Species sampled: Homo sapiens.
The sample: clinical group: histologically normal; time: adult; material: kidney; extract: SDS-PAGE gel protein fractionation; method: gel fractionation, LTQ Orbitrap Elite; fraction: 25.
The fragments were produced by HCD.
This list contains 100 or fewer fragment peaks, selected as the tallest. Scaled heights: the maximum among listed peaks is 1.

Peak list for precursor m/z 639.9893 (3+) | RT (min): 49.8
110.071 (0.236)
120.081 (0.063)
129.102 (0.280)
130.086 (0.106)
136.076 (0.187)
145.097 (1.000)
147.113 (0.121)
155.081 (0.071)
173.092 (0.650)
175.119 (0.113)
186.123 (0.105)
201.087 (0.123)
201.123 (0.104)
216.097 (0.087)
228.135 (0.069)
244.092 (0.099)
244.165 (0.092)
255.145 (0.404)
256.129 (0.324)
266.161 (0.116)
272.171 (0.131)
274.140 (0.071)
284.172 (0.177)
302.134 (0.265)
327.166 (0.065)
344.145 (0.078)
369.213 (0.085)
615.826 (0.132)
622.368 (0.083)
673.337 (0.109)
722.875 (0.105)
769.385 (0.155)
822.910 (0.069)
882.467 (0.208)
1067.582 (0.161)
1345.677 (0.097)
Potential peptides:
1. TATAEVDYGKLEENLHK	0.99
PTMs: none | Formula: C83H132N22O30 | Calculated monoisotopic mass: 1916.9480 Da | Cleavages seen: 10 of 16 | Source protein: 4-hydroxy-2-oxoglutarate aldolase, mitochondrial (HOGA1, Q86XE5) | Location: 47-63 | Species: Homo sapiens | Precursor neutral mass: 1916.946 Da
Peak assignments:
* 110.071 = imm. H
* 129.102 = y1-H2O
* 130.086 = y1-NH3
* 136.076 = imm. Y
* 145.097 = a2
* 147.113 = y1
* 155.081 = b2-H2O
* 173.092 = b2
* 186.123 = internal GK
* 201.087 = internal AE
* 216.097 = internal EN-CO
* 228.135 = internal NL
* 244.092 = internal EN
* 256.129 = b3-H2O
* 266.161 = y2-H2O
* 274.140 = b3
* 284.172 = y2
* 302.134 = internal TAE
* 327.166 = b4-H2O
* 344.145 = internal EVD
* 615.826 = y10++
* 673.337 = y11++
* 722.875 = y12++
* 769.385 = y6
* 822.910 = y14++
* 882.467 = y7
* 1067.582 = y9
* 1345.677 = y11